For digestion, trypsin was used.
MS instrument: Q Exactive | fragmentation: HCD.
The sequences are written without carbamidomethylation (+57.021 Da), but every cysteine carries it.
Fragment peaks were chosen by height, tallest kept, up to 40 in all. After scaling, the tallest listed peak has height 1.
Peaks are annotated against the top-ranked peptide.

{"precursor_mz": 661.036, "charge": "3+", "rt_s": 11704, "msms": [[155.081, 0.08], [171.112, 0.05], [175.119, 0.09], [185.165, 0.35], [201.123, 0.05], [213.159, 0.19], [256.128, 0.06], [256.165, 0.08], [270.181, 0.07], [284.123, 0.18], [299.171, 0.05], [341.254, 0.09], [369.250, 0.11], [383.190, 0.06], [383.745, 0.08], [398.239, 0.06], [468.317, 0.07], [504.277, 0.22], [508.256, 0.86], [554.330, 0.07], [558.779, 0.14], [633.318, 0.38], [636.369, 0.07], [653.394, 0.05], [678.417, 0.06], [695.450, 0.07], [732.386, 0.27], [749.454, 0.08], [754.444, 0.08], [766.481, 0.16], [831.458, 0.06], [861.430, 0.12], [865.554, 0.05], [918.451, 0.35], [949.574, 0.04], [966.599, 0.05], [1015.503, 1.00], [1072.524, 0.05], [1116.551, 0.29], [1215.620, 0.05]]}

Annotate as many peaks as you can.
175.119: y(1); 504.277: y(4); 633.318: y(5); 732.386: y(6); 861.430: y(7); 918.451: y(8); 1015.503: y(9); 508.256: y(9)++; 1116.551: y(10); 558.779: y(10)++; 1215.620: y(11); 213.159: b(2); 270.181: b(3); 369.250: b(4); 468.317: b(5); 695.450: b(7); 766.481: b(8); 865.554: b(9); 966.599: b(10); 678.417: b(7)-NH3; 749.454: b(8)-NH3; 949.574: b(10)-NH3; 185.165: a(2); 341.254: a(4); 155.081: internal PG; 171.112: internal AV; 201.123: internal VT; 256.128: internal TPG; 256.165: internal VGV; 284.123: internal PGE; 299.171: internal LNA; 383.190: internal PGEV; 398.239: internal VLNA

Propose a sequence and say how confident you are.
{"LVGVVLNAVTPGEVESLER": "99%"}

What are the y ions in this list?
y1, y4, y5, y6, y7, y8, y9, y10 and y11.